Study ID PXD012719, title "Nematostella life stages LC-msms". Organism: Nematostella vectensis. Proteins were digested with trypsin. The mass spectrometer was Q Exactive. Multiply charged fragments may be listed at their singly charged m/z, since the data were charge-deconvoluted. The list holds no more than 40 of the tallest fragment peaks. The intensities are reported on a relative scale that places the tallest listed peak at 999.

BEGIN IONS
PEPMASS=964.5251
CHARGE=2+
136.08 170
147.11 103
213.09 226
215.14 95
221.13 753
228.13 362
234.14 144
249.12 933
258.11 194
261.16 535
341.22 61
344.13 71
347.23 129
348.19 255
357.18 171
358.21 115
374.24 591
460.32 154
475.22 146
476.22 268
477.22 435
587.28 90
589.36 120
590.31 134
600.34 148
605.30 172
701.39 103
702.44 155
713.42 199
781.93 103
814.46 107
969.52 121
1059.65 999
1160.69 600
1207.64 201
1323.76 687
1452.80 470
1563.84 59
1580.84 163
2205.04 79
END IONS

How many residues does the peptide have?
Its length is 16 residues.

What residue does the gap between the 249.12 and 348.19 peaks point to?
A residue mass of 99.07, that of valine (V), matches the observed gap of 99.07.

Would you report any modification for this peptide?
Nope.

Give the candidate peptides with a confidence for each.
TFVQEYTPFIIEILSK
Chance of being right: 99%
Alternatives: none in contention

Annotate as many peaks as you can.
- y1, 147.11
- y2, 234.14
- y3, 347.23
- y4, 460.32
- y5, 589.36
- y6, 702.44
- y9, 1059.65
- y10, 1160.69
- y11, 1323.76
- y12, 1452.80
- b2, 249.12
- b3, 348.19
- b5, 605.30
- y13-NH3, 1563.84
- y13-H2O^2, 781.93
- b5-H2O, 587.28
- a2, 221.13
- internal VQ, 228.13
- internal QE, 258.11
- internal FI, 261.16
- internal VQE, 357.18
- internal PFI, 358.21
- internal FII, 374.24
- internal PFIIE, 600.34
- internal PFIIEI, 713.42
- immonium Y, 136.08

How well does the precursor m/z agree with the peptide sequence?
Since the calculated m/z is 964.5244, the error works out to +0.7 ppm.

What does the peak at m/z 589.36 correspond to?
m/z 589.36 is y5: the last 5 residues (EILSK), charge 1+.

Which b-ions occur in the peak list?
b2, b3 and b5.